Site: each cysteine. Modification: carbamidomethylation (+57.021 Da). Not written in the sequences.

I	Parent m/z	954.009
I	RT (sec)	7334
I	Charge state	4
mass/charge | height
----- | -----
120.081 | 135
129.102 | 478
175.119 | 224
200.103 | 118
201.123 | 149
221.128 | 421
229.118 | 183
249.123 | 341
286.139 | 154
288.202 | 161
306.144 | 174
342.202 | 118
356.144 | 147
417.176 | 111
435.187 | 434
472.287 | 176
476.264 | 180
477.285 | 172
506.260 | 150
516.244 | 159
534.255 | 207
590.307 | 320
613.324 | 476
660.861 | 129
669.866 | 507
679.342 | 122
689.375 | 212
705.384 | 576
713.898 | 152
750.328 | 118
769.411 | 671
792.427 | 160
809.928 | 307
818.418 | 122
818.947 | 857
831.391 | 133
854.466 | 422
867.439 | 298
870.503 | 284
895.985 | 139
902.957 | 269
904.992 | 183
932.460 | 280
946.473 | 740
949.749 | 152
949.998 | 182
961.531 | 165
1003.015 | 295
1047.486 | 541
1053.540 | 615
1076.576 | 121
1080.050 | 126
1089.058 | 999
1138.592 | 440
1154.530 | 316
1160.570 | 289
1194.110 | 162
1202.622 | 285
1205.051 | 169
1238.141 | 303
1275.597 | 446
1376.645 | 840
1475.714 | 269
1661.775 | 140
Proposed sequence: KQSKPVTTPEEIAQVATISAN(+0.98)GDKEIGNIISDAMKK [90%]
Mods: deamidation on N21; Chemical formula: C163H278N44O58S; Explained intensity: 61%; Backbone bonds with an ion: 17 of 35; Source protein: 60 kDa heat shock protein, mitochondrial (HSPD1, P10809); Location: 157-192; Species: Homo sapiens; Observed mass: 3812.007 Da
Marked peaks: 1089.058 y21++, 818.947 b15++, 946.473 y18++, 769.411 b14++, 1053.540 y20++, 705.384 b13++, 669.866 b12++, 129.102 y1-H2O+, 613.324 b11++, 1138.592 y22++, 854.466 b16++, 809.928 y15++, 1238.141 y24++, 867.439 y16++, 1003.015 y19++, 1202.622 y23++, 870.503 b8+, 902.957 y17++, 904.992 b17++, 949.998 p-NH3++++ iso1, 472.287 b4+, 477.285 y4+, 961.531 b18++, 1194.110 y23-NH3++, 792.427 y7+, 949.749 p-NH3++++, 201.123 internal-VT, 356.144 internal-PEE, 895.985 b17-H2O++, 120.081 b2-H2O++, 660.861 b12-H2O++, 1080.050 y21-H2O++, 679.342 y6+, 1076.576 y10+, 200.103 internal-AQ

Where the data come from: Source organism: Homo sapiens. enzyme=trypsin. MS2 fragmentation method: HCD.